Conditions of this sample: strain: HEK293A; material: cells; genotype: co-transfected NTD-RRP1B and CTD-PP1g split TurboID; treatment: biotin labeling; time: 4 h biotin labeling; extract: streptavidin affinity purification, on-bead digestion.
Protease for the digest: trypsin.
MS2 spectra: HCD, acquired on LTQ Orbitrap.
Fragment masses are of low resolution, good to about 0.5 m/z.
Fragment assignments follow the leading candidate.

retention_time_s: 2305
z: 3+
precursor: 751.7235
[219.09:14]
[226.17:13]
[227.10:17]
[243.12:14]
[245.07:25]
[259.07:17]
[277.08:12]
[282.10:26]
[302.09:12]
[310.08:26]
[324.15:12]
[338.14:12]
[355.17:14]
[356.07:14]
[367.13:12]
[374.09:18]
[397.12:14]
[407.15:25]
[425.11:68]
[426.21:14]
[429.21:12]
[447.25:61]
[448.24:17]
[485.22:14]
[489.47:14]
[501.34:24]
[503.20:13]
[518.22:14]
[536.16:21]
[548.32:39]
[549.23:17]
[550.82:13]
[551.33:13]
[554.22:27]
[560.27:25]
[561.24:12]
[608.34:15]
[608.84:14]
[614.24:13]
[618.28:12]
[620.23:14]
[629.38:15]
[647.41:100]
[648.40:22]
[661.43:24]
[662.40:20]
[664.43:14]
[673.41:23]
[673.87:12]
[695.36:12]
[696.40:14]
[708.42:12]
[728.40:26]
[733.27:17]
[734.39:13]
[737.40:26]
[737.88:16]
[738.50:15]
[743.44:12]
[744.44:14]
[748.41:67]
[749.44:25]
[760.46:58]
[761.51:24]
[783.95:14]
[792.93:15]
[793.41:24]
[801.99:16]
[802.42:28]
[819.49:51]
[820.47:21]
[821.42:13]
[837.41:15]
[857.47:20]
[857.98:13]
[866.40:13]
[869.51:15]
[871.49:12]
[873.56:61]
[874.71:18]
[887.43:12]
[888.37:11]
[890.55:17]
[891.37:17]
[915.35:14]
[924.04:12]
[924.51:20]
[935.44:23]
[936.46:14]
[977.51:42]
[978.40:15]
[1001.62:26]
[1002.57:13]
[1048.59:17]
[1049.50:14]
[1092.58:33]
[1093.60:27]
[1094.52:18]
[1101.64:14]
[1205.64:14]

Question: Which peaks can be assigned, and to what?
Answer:
ion	m/z
y7	748.41
y4	447.25
y8	819.49
y10	977.51
y5	548.32
y11	1092.58
y8-NH3	802.42
y11 iso1	1093.60
y7 iso1	749.44
y6	661.43
b8	935.44
y8 iso1	820.47
y4 iso1	448.24
b9	1048.59
y5 iso1	549.23
y9	890.55
y10 iso1	978.40
y10++	489.47
y12	1205.64
b8 iso1	936.46
b9 iso1	1049.50
b2	219.09
a3	338.14

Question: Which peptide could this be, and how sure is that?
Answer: AFM(ox)ESPKQILDSAASLTGSKR
ID confidence: 98%

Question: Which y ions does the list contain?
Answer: y4, y5, y6, y7, y8, y9, y10, y11 and y12.

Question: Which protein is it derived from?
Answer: Proliferation marker protein Ki-67 (MKI67, P46013), residues 1675 to 1695.

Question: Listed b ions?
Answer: b2, b8 and b9.